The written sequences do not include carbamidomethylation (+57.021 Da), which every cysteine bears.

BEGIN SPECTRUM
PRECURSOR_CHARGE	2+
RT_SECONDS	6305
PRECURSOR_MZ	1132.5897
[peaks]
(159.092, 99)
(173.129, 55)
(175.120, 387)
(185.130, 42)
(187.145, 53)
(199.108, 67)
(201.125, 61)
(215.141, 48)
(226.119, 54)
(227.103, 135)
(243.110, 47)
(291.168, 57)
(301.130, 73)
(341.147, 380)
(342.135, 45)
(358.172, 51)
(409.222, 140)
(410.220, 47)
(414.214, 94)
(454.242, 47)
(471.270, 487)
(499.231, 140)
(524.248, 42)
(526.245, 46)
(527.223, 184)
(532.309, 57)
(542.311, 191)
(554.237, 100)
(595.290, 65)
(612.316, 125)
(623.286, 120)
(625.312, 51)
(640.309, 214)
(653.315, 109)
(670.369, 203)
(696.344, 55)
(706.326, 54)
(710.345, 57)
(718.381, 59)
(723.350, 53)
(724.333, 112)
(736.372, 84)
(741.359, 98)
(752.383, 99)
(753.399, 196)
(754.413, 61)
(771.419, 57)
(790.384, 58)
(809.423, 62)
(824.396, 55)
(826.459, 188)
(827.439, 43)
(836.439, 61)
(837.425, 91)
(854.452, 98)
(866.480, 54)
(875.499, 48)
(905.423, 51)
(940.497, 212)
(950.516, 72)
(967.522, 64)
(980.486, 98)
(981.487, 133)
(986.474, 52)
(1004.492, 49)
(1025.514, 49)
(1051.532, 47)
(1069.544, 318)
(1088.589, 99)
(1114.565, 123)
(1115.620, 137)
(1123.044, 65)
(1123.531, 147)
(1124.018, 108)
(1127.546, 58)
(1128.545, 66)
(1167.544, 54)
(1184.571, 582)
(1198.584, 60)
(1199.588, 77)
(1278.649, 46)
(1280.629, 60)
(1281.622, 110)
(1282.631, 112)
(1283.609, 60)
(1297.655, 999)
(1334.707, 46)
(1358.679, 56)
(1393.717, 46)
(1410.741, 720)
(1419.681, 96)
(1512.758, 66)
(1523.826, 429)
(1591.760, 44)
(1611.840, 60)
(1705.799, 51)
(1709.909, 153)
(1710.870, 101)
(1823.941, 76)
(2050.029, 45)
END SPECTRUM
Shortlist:
1) LTPENWLILDENGVQAPAQR: 99%
Mods: none; Precursor mass error: +2.3 ppm; Explained intensity: 62%; Cleavages seen: 14 of 19; Order not shown by the fragments: L1-T2, P3-E4, G13-V14, P17-Q19
Peak annotations:
| m/z | ion |
|---|---|
| 159.092 | W immonium |
| 175.120 | y1 |
| 187.145 | a2 |
| 199.108 | TP internal |
| 215.141 | b2 |
| 227.103 | PE internal |
| 301.130 | NW internal |
| 341.147 | PEN internal |
| 414.214 | NWL internal |
| 454.242 | y4-17 |
| 471.270 | y4 |
| 542.311 | y5 |
| 640.309 | PENWL internal |
| 670.369 | y6 |
| 723.350 | b6-18 |
| 724.333 | b6-17 |
| 741.359 | b6 |
| 753.399 | PENWLI internal |
| 809.423 | y8-17 |
| 826.459 | y8 |
| 836.439 | b7-18 |
| 837.425 | b7-17 |
| 854.452 | b7 |
| 940.497 | y9 |
| 950.516 | b8-17 |
| 967.522 | b8 |
| 1025.514 | y18^2+ |
| 1051.532 | y10-18 |
| 1069.544 | y10 |
| 1167.544 | y11-17 |
| 1184.571 | y11 |
| 1280.629 | y12-17 |
| 1297.655 | y12 |
| 1393.717 | y13-17 |
| 1410.741 | y13 |
| 1523.826 | y14 |
| 1709.909 | y15 |
| 1823.941 | y16 |
| 2050.029 | y18 |

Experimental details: In terms of species, the sample is from Bombyx mori. Conditions of this sample: material: whole animal; time: pupa, day 3 post-pupation; stage: pupa. The peptides result from digestion with trypsin. Run on Orbitrap Exploris 480, fragmented with HCD.